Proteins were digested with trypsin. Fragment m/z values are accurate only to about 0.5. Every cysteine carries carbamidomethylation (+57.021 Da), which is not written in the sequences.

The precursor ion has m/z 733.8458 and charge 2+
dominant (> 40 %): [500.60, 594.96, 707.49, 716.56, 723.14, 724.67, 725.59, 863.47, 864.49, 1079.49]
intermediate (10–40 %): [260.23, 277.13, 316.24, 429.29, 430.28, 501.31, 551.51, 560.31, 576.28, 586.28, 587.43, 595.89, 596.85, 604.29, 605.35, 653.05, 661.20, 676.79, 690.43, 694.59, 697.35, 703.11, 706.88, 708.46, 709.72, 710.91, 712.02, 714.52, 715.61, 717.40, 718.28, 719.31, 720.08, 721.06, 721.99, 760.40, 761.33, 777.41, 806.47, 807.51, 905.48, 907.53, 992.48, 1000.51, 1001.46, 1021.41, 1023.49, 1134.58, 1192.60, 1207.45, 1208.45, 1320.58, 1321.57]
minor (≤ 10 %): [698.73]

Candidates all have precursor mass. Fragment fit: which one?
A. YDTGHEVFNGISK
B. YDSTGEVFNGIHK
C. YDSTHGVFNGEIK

C. Totals of matched b and y ions: 5 for A, 8 for B and 16 for C.

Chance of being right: 0.99
Marked peaks: y2 = 260.23 | y5 = 560.31 | y6 = 707.49 | y7 = 806.47 | y8 = 863.47 | y9 = 1000.51 | y9++ = 500.60 | y10++ = 551.51 | y11++ = 594.96 | b5 = 604.29 | b6 = 661.20 | b7 = 760.40 | b8 = 907.53 | b9 = 1021.41 | b11 = 1207.45 | b12 = 1320.58 | y4-NH3 = 429.29 | b5-H2O = 586.28 | a5 = 576.28 | p-H2O++ = 724.67 | b5 isotope = 605.35 | y6 isotope = 708.46 | b7 isotope = 761.33 | y7 isotope = 807.51 | y8 isotope = 864.49 | y9 isotope = 1001.46 | b11 isotope = 1208.45 | b12 isotope = 1321.57